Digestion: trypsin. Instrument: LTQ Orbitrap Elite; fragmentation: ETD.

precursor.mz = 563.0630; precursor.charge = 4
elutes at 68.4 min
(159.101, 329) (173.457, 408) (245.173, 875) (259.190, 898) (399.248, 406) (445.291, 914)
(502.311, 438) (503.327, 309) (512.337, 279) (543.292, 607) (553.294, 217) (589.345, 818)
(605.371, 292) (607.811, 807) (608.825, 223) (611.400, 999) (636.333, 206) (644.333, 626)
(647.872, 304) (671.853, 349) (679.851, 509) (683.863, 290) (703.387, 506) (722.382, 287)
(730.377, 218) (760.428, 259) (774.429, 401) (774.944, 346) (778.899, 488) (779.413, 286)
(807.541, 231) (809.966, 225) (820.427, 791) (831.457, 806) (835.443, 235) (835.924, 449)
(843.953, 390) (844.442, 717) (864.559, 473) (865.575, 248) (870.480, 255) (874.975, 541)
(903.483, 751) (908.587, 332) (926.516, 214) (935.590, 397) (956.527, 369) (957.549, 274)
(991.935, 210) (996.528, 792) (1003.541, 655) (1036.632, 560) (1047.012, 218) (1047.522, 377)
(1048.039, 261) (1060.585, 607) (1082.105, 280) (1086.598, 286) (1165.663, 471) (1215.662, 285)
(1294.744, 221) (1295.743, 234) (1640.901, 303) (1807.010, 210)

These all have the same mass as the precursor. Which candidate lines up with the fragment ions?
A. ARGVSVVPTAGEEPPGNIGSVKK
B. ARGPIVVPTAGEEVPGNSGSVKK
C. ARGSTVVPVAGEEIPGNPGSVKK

B

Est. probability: 99%
Fragment matches: {"c2": 245.173, "z2": 259.190, "c4": 399.248, "z4": 445.291, "z5": 502.311, "c5": 512.337, "z11^2": 543.292, "z6": 589.345, "z12^2": 607.811, "c6": 611.400, "z13^2": 636.333, "z7": 703.387, "c16^2": 774.429, "z17^2": 820.427, "c17^2": 831.457, "c18^2": 874.975, "c19^2": 903.483, "z19^2": 926.516, "z10": 956.527, "c21^2": 996.528, "z21^2": 1003.541, "c11": 1036.632, "c22^2": 1060.585, "c12": 1165.663}